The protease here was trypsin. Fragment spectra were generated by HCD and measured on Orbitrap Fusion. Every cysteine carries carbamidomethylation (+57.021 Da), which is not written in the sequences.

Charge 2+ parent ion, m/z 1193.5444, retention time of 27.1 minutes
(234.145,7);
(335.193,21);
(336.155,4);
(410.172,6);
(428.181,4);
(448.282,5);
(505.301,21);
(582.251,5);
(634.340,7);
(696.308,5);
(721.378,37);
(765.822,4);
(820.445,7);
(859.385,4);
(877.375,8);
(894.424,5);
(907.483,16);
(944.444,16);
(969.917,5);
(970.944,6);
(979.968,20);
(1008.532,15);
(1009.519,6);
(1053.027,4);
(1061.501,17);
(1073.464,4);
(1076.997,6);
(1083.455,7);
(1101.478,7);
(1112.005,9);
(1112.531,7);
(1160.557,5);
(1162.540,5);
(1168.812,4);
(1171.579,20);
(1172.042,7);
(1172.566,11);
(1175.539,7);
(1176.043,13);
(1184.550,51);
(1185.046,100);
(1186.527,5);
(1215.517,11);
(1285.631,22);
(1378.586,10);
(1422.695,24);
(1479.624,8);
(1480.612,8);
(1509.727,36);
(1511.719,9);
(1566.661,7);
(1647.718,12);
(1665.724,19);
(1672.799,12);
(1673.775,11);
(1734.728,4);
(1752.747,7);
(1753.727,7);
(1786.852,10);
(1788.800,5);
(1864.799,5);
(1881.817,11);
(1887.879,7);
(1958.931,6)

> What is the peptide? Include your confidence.
YTYATNYSHNYTSVSEGLTSK
Reliability: almost certain, 99%
Other candidates: none

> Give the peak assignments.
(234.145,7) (y(2));
(335.193,21) (y(3));
(336.155,4) (internal TYA);
(410.172,6) (b(3)-H2O);
(428.181,4) (b(3));
(448.282,5) (y(4));
(505.301,21) (y(5));
(582.251,5) (b(5)-H2O);
(634.340,7) (y(6));
(696.308,5) (b(6)-H2O);
(721.378,37) (y(7));
(765.822,4) (n/a);
(820.445,7) (y(8));
(859.385,4) (n/a);
(877.375,8) (b(7));
(894.424,5) (n/a);
(907.483,16) (y(9));
(944.444,16) (y(17)++);
(969.917,5) (b(17)++);
(970.944,6) (y(18)-H2O++);
(979.968,20) (y(18)++);
(1008.532,15) (y(10));
(1009.519,6) (n/a);
(1053.027,4) (n/a);
(1061.501,17) (y(19)++);
(1073.464,4) (n/a);
(1076.997,6) (b(19)++);
(1083.455,7) (b(9)-H2O);
(1101.478,7) (b(9));
(1112.005,9) (y(20)++);
(1112.531,7) (n/a);
(1160.557,5) (n/a);
(1162.540,5) (n/a);
(1168.812,4) (n/a);
(1171.579,20) (y(11));
(1172.042,7) (n/a);
(1172.566,11) (n/a);
(1175.539,7) (n/a);
(1176.043,13) (n/a);
(1184.550,51) (prec-H2O++);
(1185.046,100) (prec-NH3++);
(1186.527,5) (n/a);
(1215.517,11) (b(10));
(1285.631,22) (y(12));
(1378.586,10) (b(11));
(1422.695,24) (y(13));
(1479.624,8) (b(12));
(1480.612,8) (n/a);
(1509.727,36) (y(14));
(1511.719,9) (n/a);
(1566.661,7) (b(13));
(1647.718,12) (b(14)-H2O);
(1665.724,19) (b(14));
(1672.799,12) (y(15));
(1673.775,11) (n/a);
(1734.728,4) (b(15)-H2O);
(1752.747,7) (b(15));
(1753.727,7) (n/a);
(1786.852,10) (y(16));
(1788.800,5) (n/a);
(1864.799,5) (b(16)-NH3);
(1881.817,11) (b(16));
(1887.879,7) (y(17));
(1958.931,6) (y(18))

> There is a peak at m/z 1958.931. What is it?
At m/z 1958.931 the ion is y(18), which denotes the last 18 residues (ATNYSHNYTSVSEGLTSK), charge 1+.

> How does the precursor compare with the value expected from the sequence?
Theoretical m/z = 1193.5453, thus error = -0.8 ppm.